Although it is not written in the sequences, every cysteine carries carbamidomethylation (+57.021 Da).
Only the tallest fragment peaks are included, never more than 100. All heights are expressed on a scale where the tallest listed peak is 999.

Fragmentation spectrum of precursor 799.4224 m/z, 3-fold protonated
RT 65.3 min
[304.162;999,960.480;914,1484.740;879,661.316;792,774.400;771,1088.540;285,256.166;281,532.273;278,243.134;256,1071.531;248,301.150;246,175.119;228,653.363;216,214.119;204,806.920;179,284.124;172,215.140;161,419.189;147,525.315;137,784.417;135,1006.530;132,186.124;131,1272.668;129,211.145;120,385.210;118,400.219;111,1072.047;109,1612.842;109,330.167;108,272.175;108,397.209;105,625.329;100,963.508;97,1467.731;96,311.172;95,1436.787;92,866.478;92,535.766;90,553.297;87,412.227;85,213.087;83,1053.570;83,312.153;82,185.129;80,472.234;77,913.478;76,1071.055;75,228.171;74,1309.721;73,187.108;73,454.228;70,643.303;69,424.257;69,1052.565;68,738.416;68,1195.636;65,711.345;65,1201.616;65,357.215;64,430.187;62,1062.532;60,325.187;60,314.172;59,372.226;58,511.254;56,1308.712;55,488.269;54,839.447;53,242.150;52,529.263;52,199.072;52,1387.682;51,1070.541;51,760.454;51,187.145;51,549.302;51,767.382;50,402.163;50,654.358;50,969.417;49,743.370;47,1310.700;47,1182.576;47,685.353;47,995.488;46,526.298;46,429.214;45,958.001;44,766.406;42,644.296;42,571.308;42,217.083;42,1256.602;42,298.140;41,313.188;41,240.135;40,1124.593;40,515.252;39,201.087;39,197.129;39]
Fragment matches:
m/z 175.119: y(1)+
m/z 185.129: int. AL
m/z 186.124: int. VN-CO
m/z 187.108: int. SV
m/z 199.072: int. ES-H2O
m/z 213.087: int. PD
m/z 214.119: int. VN
m/z 215.140: int. LE-CO
m/z 217.083: int. ES
m/z 228.171: a(3)+
m/z 242.150: int. LQ
m/z 243.134: int. LE
m/z 256.166: b(3)+
m/z 284.124: int. PDA
m/z 301.150: int. SVN
m/z 304.162: y(2)+
m/z 312.153: int. LES-H2O
m/z 313.188: int. VNV
m/z 314.172: int. ALE
m/z 330.167: int. LES
m/z 357.215: a(4)+
m/z 385.210: b(4)+
m/z 397.209: int. PDAL
m/z 400.219: int. SVNV
m/z 402.163: y(3)-NH3+
m/z 419.189: y(3)+
m/z 429.214: int. WIE
m/z 454.228: b(5)-H2O+
m/z 515.252: y(4)-NH3+
m/z 532.273: y(4)+
m/z 535.766: y(8)-H2O++
m/z 553.297: b(6)-H2O+
m/z 571.308: b(6)+
m/z 643.303: y(5)-H2O+
m/z 644.296: y(5)-NH3+
m/z 661.316: y(5)+
m/z 685.353: b(7)+
m/z 711.345: int. PDALQW
m/z 766.406: b(8)-H2O+
m/z 774.400: y(6)+
m/z 784.417: b(8)+
m/z 806.920: y(13)++
m/z 913.478: y(15)++
m/z 960.480: y(7)+
m/z 1006.530: y(17)++
m/z 1062.532: y(18)-NH3++
m/z 1070.541: y(8)-H2O+
m/z 1071.055: y(18)++
m/z 1088.540: y(8)+
m/z 1124.593: b(11)+
m/z 1195.636: b(12)+
m/z 1201.616: y(9)+
m/z 1272.668: y(10)+
m/z 1308.712: b(13)+
m/z 1309.721: b(13)+ 13C
m/z 1387.682: y(11)+
m/z 1436.787: b(14)+
m/z 1467.731: y(12)-NH3+
m/z 1484.740: y(12)+
m/z 1612.842: y(13)+
ID: AALESVNVKPDALQWIEIDER (very strong)
Modified residues: none; Formula: C106H170N28O35; Calculated mass: 2395.2383 Da; Share of listed intensity explained: 77%; Backbone bonds with an ion: 17 of 20; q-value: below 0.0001; Order not shown by the fragments: A1-L3, S5-V6

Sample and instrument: Proteins were cut into peptides with trypsin. Fragmentation technique: HCD.